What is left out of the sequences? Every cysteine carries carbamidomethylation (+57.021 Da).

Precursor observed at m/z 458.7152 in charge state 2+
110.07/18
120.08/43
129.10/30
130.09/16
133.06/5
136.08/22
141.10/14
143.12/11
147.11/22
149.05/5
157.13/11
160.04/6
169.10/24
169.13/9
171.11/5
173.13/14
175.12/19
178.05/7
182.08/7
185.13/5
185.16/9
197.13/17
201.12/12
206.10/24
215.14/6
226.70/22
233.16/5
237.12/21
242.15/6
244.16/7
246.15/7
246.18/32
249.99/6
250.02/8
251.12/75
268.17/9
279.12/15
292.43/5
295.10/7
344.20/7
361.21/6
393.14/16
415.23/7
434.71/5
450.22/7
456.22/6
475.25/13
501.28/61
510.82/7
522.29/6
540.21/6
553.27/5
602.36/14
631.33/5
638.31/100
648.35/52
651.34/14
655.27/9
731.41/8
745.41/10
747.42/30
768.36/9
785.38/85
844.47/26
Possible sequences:
1) MFYNDVK | 99%
Mods: none; Chemical formula: C42H61N9O12S; Share of listed intensity explained: 44%; Cleavages seen: 6 of 6; Source protein: Structural maintenance of chromosomes flexible hinge domain-containing protein 1 (SMCHD1, A6NHR9); Residues: 1612-1618; Measured neutral mass: 915.416 Da; Specificity: one end was not made by the enzyme
Labelled peaks: 638.31 y5; 785.38 y6; 251.12 a2; 120.08 immonium F; 246.18 y2; 129.10 y1-H2O; 147.11 y1; 136.08 immonium Y; 130.09 y1-NH3; 393.14 internal YND; 279.12 b2; 475.25 y4; 768.36 y6-NH3; 361.21 y3

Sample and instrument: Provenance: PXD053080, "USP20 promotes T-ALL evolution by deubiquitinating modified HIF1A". Species sampled: Homo sapiens. The sample: material: cell lysate immunoprecipitate; genotype: USP20-Flag overexpression; treatment: control IgG pull-down. Peptides were generated by digestion with trypsin. Instrument | Orbitrap Exploris 480. Processing: isotope clusters collapsed and converted to charge 1; other peaks left as measured.